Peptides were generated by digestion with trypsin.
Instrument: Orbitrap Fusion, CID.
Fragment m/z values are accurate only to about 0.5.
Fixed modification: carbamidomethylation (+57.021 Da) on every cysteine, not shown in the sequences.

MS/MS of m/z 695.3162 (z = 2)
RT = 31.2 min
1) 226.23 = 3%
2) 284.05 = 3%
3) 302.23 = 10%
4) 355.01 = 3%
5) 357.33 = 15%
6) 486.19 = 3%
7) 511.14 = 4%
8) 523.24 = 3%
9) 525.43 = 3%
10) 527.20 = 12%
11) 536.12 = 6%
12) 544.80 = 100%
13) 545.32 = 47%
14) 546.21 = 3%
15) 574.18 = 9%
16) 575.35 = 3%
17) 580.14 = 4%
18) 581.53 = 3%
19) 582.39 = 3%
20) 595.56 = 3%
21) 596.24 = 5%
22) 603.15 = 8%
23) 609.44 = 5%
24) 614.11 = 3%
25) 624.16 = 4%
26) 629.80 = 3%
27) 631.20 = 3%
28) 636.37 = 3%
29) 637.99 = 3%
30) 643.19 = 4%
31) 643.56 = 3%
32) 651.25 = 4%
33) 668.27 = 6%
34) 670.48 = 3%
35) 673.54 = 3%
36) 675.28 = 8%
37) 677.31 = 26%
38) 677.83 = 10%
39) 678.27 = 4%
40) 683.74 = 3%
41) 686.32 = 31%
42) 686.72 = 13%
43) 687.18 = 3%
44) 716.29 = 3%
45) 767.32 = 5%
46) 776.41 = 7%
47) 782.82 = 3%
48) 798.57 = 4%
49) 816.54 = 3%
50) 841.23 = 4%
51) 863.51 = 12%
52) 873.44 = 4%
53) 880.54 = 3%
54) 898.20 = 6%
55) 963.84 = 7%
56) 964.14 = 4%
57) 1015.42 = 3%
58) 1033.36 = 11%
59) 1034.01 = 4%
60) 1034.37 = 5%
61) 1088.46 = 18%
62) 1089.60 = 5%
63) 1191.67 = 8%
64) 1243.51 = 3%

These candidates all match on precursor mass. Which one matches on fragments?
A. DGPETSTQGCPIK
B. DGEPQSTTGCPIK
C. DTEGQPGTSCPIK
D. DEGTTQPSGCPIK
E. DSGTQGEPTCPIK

It is B, DGEPQSTTGCPIK.

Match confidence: very strong
Fragment assignments:
- 357.33: y3
- 574.18: y5
- 675.28: y6
- 776.41: y7
- 863.51: y8
- 1088.46: y10
- 544.80: y10++
- 302.23: b3
- 527.20: b5
- 614.11: b6
- 873.44: b9
- 1033.36: b10
- 1243.51: b12
- 284.05: b3-H2O
- 596.24: b6-H2O
- 1015.42: b10-H2O
- 686.32: precursor-H2O++
- 575.35: y5 M+1
- 1089.60: y10 M+1